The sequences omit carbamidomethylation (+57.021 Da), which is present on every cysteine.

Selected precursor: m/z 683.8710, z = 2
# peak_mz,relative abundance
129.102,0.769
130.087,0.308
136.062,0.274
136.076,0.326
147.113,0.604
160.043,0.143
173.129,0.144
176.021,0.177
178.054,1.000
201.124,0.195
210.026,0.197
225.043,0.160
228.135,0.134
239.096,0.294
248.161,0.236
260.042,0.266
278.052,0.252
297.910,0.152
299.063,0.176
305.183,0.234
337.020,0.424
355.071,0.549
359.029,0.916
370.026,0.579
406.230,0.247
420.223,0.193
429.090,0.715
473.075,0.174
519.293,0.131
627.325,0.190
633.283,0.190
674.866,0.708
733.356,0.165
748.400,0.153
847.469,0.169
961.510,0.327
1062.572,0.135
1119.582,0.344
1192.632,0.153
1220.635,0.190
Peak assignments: 129.102 is y1-H2O | 674.866 is p-H2O++ | 147.113 is y1 | 1119.582 is b10 | 961.510 is b8 | 136.076 is imm(Y) | 130.087 is y1-NH3 | 406.230 is y4 | 248.161 is y2 | 305.183 is y3 | 201.124 is b2 | 1220.635 is b11 | 627.325 is y11++ | 847.469 is b7 | 748.400 is b6 | 1192.632 is a11 | 173.129 is a2 | 1062.572 is b9
Best match: LSYIRDVNTGTK - high
Modifications: none | Monoisotopic mass: 1365.7252 Da | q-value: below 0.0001 | Measured neutral mass: 1365.727 Da | Order not shown by the fragments: Y3-D6

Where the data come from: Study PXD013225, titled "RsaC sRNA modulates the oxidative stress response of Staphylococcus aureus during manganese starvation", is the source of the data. Species of origin: Staphylococcus aureus. The sample: material: cytoplasmic proteins; method: label-free nanoLC-MS/MS. Digestion: trypsin.